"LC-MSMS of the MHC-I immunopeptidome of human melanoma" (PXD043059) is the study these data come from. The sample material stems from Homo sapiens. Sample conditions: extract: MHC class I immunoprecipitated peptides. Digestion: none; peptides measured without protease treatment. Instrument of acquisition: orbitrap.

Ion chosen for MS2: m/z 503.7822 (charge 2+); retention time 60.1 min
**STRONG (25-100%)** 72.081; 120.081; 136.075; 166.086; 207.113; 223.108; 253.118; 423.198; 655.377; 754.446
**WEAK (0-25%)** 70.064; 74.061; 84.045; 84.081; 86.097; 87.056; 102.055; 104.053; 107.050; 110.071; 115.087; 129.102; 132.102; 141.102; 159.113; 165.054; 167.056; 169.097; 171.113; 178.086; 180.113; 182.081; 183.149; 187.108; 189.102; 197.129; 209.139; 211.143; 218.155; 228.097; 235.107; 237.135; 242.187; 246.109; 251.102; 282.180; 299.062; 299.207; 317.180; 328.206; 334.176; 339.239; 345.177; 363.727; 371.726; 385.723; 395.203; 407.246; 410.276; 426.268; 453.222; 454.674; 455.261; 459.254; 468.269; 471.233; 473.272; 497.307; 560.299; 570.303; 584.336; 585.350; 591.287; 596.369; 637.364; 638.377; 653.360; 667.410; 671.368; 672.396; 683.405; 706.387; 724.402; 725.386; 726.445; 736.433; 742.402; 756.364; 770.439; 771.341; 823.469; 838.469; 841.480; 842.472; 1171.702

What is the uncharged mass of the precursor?
Evaluating 2 × (m/z − 1.00728) gives 1005.550 Da.

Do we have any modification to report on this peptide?
No.

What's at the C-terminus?
F, phenylalanine.

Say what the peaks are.
| m/z | ion |
|---|---|
| 166.09 | y(1) |
| 253.12 | y(2) |
| 725.39 | y(7) |
| 838.47 | y(8) |
| 468.27 | y(9)++ |
| 169.10 | b(2) |
| 282.18 | b(3) |
| 410.28 | b(4) |
| 497.31 | b(5) |
| 584.34 | b(6) |
| 655.38 | b(7) |
| 754.45 | b(8) |
| 841.48 | b(9) |
| 235.11 | y(2)-H2O |
| 334.18 | y(3)-H2O |
| 459.25 | y(9)-H2O++ |
| 637.36 | b(7)-H2O |
| 736.43 | b(8)-H2O |
| 823.47 | b(9)-H2O |
| 141.10 | a(2) |
| 726.45 | a(8) |
| 159.11 | VS-CO internal |
| 171.11 | AV internal |
| 183.15 | PL-CO internal |
| 187.11 | VS internal |
| 211.14 | PL internal |
| 228.10 | SSA-H2O internal |
| 242.19 | LK internal |
| 246.11 | SSA internal |
| 339.24 | PLK internal |
| 345.18 | SSAV internal |
| 426.27 | PLKS internal |
| 70.06 | immonium P |
| 72.08 | immonium V |
| 84.08 | immonium K-NH3 |
| 86.10 | immonium L/I |
| 120.08 | immonium F |

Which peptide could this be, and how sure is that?
APLKSSAVSF (prob. 0.99)

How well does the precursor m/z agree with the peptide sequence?
By calculation the m/z is 503.7820, which means an error of +0.3 ppm.

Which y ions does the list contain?
y1, y2, y7, y8 and y9.